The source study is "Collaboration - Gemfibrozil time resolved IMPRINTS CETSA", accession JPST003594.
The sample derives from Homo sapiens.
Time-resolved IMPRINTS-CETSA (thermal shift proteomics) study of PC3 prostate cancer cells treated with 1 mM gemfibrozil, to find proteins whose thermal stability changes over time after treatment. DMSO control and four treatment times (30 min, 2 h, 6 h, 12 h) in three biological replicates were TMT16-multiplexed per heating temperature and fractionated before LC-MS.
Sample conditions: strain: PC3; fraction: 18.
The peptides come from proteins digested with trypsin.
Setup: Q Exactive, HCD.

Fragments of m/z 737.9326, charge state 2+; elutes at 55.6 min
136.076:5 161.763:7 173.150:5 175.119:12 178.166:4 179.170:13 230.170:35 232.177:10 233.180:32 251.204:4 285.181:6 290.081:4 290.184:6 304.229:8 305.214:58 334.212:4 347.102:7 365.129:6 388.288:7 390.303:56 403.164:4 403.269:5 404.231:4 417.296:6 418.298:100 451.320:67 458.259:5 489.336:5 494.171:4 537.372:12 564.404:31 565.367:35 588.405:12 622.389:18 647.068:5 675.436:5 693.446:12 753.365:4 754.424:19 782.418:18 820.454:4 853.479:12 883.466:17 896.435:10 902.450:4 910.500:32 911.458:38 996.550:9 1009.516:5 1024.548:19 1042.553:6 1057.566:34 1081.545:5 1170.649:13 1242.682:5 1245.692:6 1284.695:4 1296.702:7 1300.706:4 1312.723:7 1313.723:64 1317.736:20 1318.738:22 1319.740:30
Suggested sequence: [TMTpro]-LFGC[Carbamidomethyl]ELK[TMTpro] - very strong
Modified residues: a TMTpro tag on the N-terminus, carbamidomethylation on C4 and a TMTpro tag on K7
Calculated monoisotopic mass: 1473.8511 Da
Mass error: -0.3 ppm
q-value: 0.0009
Protein match: Nucleophosmin (NPM1, P06748)
Location: 18-24
Stretches of unproven order: none
Assignments:
136.076 5 n/a
161.763 7 n/a
173.150 5 n/a
175.119 12 n/a
178.166 4 n/a
179.170 13 n/a
230.170 35 n/a
232.177 10 n/a
233.180 32 n/a
251.204 4 n/a
285.181 6 n/a
290.081 4 internal C[Carbamidomethyl]E
290.184 6 n/a
304.229 8 n/a
305.214 58 whole tag
334.212 4 n/a
347.102 7 internal GC[Carbamidomethyl]E
365.129 6 internal FGC[Carbamidomethyl]
388.288 7 n/a
390.303 56 a(1)
403.164 4 internal C[Carbamidomethyl]EL
403.269 5 n/a
404.231 4 n/a
417.296 6 n/a
418.298 100 b(1)
451.320 67 y(1)
458.259 5 n/a
489.336 5 n/a
494.171 4 internal FGC[Carbamidomethyl]E
537.372 12 a(2)
564.404 31 y(2)
565.367 35 b(2)
588.405 12 n/a
622.389 18 b(3)
647.068 5 n/a
675.436 5 y(3)-H2O
693.446 12 y(3)
753.365 4 n/a
754.424 19 a(4)
782.418 18 b(4)
820.454 4 n/a
853.479 12 y(4)
883.466 17 a(5)
896.435 10 n/a
902.450 4 n/a
910.500 32 y(5)
911.458 38 b(5)
996.550 9 a(6)
1009.516 5 n/a
1024.548 19 b(6)
1042.553 6 n/a
1057.566 34 y(6)
1081.545 5 n/a
1170.649 13 n/a
1242.682 5 n/a
1245.692 6 n/a
1284.695 4 n/a
1296.702 7 n/a
1300.706 4 n/a
1312.723 7 n/a
1313.723 64 n/a
1317.736 20 n/a
1318.738 22 n/a
1319.740 30 n/a